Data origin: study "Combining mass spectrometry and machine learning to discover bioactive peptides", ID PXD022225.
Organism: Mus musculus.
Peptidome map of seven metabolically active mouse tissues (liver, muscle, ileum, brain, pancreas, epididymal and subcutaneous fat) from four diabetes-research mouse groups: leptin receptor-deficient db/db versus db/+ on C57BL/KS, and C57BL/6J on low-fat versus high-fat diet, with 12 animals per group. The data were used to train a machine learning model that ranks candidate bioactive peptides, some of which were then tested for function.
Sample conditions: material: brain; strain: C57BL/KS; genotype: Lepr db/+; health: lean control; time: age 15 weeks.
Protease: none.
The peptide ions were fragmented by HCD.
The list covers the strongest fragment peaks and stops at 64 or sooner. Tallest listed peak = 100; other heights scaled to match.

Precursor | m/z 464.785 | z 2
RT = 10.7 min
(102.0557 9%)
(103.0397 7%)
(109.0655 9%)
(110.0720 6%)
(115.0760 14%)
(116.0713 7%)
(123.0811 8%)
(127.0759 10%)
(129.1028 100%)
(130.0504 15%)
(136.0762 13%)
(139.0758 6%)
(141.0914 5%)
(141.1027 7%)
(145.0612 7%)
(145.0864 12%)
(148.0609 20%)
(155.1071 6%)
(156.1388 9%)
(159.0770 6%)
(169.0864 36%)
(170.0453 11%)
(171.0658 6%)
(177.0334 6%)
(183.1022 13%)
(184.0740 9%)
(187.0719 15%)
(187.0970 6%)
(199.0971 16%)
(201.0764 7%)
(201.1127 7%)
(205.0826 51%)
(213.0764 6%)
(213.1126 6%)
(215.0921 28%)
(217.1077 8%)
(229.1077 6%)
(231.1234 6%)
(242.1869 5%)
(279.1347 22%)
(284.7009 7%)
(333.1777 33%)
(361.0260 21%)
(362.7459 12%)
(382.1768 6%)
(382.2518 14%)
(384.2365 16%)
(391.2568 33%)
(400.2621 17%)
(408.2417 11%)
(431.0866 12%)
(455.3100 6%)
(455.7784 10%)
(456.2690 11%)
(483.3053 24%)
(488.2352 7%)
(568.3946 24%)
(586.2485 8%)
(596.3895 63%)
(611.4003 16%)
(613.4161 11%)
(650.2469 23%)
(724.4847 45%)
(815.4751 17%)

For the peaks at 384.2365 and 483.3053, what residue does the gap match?
With a residue mass of 99.0684, valine (V) matches the gap of 99.0688.

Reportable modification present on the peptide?
No modification to report.

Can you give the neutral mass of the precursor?
927.555 Da [(m/z − 1.00728) × 2].

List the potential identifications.
INRVIKGE
ID confidence: almost certain

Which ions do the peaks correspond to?
148.0609 -> y1; 205.0826 -> y2; 333.1777 -> y3; 815.4751 -> y7; 408.2417 -> y7^2+; 384.2365 -> b3; 483.3053 -> b4; 596.3895 -> b5; 724.4847 -> b6; 362.7459 -> b6^2+; 391.2568 -> b7^2+; 130.0504 -> y1-18; 187.0719 -> y2-18; 382.2518 -> b7-18^2+; 455.3100 -> a4; 568.3946 -> a5; 455.7784 -> prec-18^2+; 456.2690 -> prec-17^2+; 102.0557 -> imm(E)

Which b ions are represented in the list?
b3, b4, b5, b6 and b7.

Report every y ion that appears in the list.
y1, y2, y3 and y7.